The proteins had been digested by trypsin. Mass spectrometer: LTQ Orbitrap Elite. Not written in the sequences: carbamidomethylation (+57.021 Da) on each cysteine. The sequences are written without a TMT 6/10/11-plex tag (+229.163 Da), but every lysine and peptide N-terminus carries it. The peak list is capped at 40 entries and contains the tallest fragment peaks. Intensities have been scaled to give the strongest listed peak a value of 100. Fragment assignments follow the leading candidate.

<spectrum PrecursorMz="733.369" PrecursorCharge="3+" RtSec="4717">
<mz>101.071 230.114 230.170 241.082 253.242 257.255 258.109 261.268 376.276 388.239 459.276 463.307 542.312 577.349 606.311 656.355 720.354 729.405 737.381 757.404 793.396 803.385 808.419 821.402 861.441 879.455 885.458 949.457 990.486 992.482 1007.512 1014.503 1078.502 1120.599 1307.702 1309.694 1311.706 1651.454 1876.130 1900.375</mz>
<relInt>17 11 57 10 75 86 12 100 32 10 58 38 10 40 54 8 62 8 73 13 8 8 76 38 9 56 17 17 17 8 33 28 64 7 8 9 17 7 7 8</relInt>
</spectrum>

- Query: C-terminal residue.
  Residue: lysine (K).

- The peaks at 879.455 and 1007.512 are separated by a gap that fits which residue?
  A gap of 128.057 fits glutamine (Q), residue mass 128.059.

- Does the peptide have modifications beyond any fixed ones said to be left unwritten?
  Modified: yes (oxidation on M4).

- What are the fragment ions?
  376.28 (y1), 463.31 (y2), 577.35 (y3), 737.38 (y4), 808.42 (y5), 879.46 (y6), 1007.51 (y7), 1120.60 (y8), 388.24 (b2), 459.28 (b3), 606.31 (b4), 720.35 (b5), 821.40 (b6), 949.46 (b7), 1078.50 (b8), 861.44 (y6-H2O), 990.49 (y7-NH3), 542.31 (b4-CH4SO), 656.36 (b5-CH4SO), 757.40 (b6-CH4SO), 803.39 (b6-H2O), 885.46 (b7-CH4SO), 1014.50 (b8-CH4SO), 230.11 (int(TQ)), 258.11 (int(QE)), 101.07 (Imm-Q), 230.17 (whole tag)

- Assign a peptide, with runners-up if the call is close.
  ASAM(+15.99)NTQELQAACNSK (99%)

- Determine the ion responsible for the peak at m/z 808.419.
  You are looking at y5 at m/z 808.419, which corresponds to the last 5 residues (ACNSK), charge 1+.

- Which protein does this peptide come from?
  Tumor necrosis factor ligand superfamily member 10 (MGAL_10B011385, A0A8B6DJQ5), residues 136 to 151 (not unique: other genes encoding it, 1).

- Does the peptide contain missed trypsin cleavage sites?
  The peptide contains none.

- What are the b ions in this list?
  b2, b3, b4, b5, b6, b7 and b8.